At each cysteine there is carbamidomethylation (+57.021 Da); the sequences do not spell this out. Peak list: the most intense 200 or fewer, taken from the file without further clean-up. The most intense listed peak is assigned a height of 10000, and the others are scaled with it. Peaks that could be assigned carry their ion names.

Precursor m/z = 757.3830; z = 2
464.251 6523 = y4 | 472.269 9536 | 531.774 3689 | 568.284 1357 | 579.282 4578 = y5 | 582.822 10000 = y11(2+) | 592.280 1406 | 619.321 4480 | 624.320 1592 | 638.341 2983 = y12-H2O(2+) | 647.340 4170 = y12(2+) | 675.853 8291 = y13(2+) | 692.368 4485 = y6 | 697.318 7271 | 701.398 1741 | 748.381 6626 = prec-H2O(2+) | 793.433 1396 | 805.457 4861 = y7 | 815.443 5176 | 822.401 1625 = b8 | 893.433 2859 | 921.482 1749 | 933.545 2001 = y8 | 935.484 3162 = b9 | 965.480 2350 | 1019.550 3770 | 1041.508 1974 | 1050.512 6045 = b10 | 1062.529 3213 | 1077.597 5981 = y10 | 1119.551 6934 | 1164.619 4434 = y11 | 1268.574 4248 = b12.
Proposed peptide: YGESGSKLIDMSVK (prob. 99%)
Modified residues: none; Molecular formula: C65H108N16O23S; Monoisotopic mass: 1512.7494 Da; Mass error: +1.4 ppm; Intensity explained: 57%; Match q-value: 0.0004; Species: Arabidopsis thaliana; Order not shown by the fragments: G5-S6, M11-S12, V13-K14

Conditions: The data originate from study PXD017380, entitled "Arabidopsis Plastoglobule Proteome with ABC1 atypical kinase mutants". Material from Arabidopsis thaliana was analysed. The sample: strain: Col-0; time: 2.5 weeks growth; medium: soil, 16 hour photoperiod. Proteins were digested with trypsin. Note that the instrument was Q Exactive.